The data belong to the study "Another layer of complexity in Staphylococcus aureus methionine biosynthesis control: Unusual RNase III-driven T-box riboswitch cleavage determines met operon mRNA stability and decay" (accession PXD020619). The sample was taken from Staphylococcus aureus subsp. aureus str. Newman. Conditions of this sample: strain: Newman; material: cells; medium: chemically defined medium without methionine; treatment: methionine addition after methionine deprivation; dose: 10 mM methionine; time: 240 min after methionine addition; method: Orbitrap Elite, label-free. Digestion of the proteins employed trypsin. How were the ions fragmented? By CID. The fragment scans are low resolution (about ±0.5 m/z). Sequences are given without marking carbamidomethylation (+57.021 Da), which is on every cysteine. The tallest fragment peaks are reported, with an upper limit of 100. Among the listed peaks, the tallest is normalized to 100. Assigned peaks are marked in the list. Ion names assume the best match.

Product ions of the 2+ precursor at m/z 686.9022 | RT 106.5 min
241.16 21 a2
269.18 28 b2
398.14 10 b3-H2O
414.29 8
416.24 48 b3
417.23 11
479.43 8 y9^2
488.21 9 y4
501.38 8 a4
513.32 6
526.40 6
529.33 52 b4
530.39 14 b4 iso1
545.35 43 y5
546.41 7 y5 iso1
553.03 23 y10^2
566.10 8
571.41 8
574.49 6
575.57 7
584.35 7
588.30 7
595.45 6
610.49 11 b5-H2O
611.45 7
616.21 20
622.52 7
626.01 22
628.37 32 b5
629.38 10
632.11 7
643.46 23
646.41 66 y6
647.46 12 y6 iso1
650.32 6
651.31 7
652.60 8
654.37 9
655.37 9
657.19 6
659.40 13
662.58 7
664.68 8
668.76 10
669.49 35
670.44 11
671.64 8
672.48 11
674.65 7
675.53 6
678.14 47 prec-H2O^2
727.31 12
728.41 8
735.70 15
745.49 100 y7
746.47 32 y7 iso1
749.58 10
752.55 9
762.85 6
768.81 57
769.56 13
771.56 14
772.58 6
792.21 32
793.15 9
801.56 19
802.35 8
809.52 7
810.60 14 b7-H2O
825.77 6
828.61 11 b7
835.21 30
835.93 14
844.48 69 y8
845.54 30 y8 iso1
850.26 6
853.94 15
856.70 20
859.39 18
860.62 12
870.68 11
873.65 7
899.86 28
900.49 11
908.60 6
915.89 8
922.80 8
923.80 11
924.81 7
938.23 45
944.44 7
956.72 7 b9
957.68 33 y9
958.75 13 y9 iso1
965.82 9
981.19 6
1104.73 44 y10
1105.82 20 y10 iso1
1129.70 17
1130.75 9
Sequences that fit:
* [Delta:H(2)C(2)]-EIFLVVTGANKR | 40%
* [Delta:H(2)C(2)]-EIFIVVTGANKR | 40%
Neutral mass: 1371.790 Da